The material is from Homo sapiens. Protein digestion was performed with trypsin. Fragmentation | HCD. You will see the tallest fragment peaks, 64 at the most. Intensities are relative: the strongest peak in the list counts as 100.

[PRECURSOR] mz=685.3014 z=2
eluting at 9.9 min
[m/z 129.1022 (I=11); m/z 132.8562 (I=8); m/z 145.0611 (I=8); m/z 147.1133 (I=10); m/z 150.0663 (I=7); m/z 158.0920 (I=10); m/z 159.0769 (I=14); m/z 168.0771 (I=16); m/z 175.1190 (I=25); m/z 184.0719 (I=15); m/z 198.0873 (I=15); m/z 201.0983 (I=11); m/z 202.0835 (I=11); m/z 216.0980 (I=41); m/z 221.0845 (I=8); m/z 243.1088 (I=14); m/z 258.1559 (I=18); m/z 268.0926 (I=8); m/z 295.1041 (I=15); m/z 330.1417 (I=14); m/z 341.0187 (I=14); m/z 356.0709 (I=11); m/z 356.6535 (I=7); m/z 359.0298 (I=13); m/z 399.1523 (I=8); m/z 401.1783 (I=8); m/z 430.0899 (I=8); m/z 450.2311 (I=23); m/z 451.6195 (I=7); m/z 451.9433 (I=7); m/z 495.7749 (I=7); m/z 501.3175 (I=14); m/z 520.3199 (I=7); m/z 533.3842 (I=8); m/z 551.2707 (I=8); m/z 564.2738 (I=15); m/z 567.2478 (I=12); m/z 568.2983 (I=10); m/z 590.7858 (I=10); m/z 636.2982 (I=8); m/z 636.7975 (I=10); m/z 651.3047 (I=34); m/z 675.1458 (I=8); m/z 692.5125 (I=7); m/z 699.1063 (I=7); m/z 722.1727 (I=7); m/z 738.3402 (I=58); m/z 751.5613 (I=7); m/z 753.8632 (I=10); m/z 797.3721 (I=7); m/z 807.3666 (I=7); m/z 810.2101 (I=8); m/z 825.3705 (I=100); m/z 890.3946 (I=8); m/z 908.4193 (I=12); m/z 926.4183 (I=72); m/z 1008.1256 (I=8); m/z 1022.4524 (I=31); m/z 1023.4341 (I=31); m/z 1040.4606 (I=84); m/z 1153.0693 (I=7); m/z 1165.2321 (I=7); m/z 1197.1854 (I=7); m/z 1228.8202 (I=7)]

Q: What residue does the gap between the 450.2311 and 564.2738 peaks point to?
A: The match is asparagine (N): gap 114.0427, residue mass 114.0429.

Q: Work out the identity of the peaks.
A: 158.0920: y1-NH3; 175.1190: y1; 184.0719: b2-H2O; 198.0873: internal-SQ-H2O; 202.0835: b2; 216.0980: internal-SQ; 243.1088: internal-QN; 258.1559: y2-H2O; 330.1417: b3; 450.2311: y4; 564.2738: y5; 651.3047: y6; 738.3402: y7; 807.3666: y8-H2O; 825.3705: y8; 926.4183: y9; 1022.4524: y10-H2O; 1023.4341: y10-NH3; 1040.4606: y10

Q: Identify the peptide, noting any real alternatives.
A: [+43.0058]-ASQNTSSSNSSTR, 0.99

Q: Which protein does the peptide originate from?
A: Zinc finger RNA-binding protein (ZFR, Q96KR1), residues 364 to 376.